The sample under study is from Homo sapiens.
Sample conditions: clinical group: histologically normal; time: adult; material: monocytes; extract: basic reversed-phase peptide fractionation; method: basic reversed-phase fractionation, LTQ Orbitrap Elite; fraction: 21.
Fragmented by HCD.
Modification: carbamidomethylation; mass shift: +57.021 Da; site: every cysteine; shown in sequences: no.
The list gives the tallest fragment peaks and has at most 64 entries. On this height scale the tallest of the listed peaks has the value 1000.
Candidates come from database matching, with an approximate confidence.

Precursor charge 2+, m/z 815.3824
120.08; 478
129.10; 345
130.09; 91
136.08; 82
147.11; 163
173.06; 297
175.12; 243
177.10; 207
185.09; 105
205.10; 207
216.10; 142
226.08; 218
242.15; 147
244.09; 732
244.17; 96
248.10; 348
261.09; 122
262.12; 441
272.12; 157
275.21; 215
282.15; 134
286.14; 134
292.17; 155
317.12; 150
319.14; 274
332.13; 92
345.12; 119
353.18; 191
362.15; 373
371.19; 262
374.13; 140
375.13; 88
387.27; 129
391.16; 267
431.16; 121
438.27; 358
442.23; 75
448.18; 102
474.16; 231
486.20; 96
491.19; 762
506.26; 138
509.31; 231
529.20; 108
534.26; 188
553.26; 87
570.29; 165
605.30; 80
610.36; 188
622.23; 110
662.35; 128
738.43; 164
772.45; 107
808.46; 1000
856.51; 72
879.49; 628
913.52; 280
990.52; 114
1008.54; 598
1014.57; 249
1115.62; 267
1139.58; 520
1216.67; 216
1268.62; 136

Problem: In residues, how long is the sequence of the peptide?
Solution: Number of residues: 14.

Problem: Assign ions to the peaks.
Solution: y(1)+ = 147.11, y(2)+ = 275.21, y(3)+ = 438.27, y(4)+ = 509.31, y(5)+ = 610.36, y(7)+ = 808.46, y(8)+ = 879.49, y(9)+ = 1008.54, y(10)+ = 1139.58, y(10)++ = 570.29, y(11)+ = 1268.62, b(2)+ = 248.10, b(3)+ = 362.15, b(4)+ = 491.19, b(5)+ = 622.23, y(1)-H2O+ = 129.10, y(1)-NH3+ = 130.09, y(9)-H2O+ = 990.52, b(3)-NH3+ = 345.12, b(4)-NH3+ = 474.16, int(NE-CO) = 216.10, int(NE-H2O) = 226.08, int(NE) = 244.09, int(EM) = 261.09, int(FN) = 262.12, int(YK) = 292.17, int(MEA) = 332.13, int(APTT) = 371.19, int(NEM) = 375.13, int(FNE) = 391.16, int(PTTAY) = 534.26, int(PTTAYK) = 662.35, imm(F) = 120.08, imm(Y) = 136.08

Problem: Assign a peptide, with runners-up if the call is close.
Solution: [Carbamyl]-GFNEMEAPTTAYKK [secure, 99%]